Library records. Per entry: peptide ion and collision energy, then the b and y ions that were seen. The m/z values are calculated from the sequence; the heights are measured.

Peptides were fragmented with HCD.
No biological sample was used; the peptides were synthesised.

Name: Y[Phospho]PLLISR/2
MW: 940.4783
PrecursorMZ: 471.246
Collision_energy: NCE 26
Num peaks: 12
175.119 6 y1
262.151 33 y2
301.205 4 y5^2
341.090 38 b2
349.732 100 y6^2
375.235 90 y3
454.174 34 b3
488.319 91 y4
567.258 25 b4
601.403 65 y5
680.342 6 b5
698.456 14 y6

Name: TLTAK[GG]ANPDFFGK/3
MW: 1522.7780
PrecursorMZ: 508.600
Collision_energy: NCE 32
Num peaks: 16
147.113 7 y1
204.134 25 y2
215.139 41 b2
316.187 4 b3
351.203 28 y3
355.679 45 y6^2
498.271 27 y4
569.288 22 y9^2
604.807 9 y10^2
613.298 19 y5
655.330 10 y11^2
700.399 4 b6
710.351 100 y6
824.394 28 y7
895.431 48 y8
1137.569 9 y9

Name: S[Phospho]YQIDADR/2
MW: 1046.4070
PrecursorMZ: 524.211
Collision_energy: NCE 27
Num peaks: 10
175.119 11 y1
290.146 4 y2
331.069 2 b2
359.180 8 y6^2
440.712 2 y7^2
459.128 7 b3
476.210 44 y4
589.294 100 y5
717.353 30 y6
880.416 6 y7

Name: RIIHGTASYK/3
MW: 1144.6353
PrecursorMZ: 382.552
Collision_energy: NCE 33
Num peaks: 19
147.113 36 y1
260.671 47 b4^2
270.192 25 b2
289.182 31 b5^2
310.176 21 y2
339.706 49 b6^2
375.224 24 b7^2
382.190 4 y7^2
383.277 100 b3
397.208 14 y3
418.741 10 b8^2
468.245 11 y4
520.335 24 b4
569.293 6 y5
577.357 8 b5
626.314 23 y6
678.405 3 b6
749.442 4 b7
836.474 6 b8

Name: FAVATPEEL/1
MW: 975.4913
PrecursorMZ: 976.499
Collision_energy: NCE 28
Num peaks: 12
219.113 5 b2
261.145 4 y2
318.181 8 b3
389.218 6 b4
390.187 2 y3
487.240 100 y4
490.266 10 b5
588.288 17 y5
659.325 2 y6
716.361 1 b7
758.393 1 y7
845.404 2 b8

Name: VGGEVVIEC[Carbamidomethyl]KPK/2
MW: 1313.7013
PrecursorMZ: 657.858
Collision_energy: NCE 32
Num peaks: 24
147.113 6 y1
157.097 12 b2
214.119 22 b3
244.166 31 y2
343.161 88 b4
372.261 11 y3
387.713 3 y6^2
437.247 6 y7^2
442.230 47 b5
486.781 8 y8^2
532.291 27 y4
541.298 15 b6
551.302 4 y9^2
579.813 15 y10^2
608.324 30 y11^2
654.382 3 b7
661.334 48 y5
774.418 87 y6
783.425 3 b8
873.486 100 y7
972.555 35 y8
1101.597 2 y9
1158.619 9 y10
1215.640 15 y11

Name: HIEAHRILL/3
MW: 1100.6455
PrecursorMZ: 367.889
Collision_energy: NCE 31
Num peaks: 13
132.102 22 y1
245.186 9 y2
251.150 36 b2
294.648 6 b5^2
326.219 6 y5^2
372.699 100 b6^2
380.193 13 b3
429.241 14 b7^2
451.230 11 b4
514.371 19 y4
651.430 8 y5
722.467 8 y6
851.510 8 y7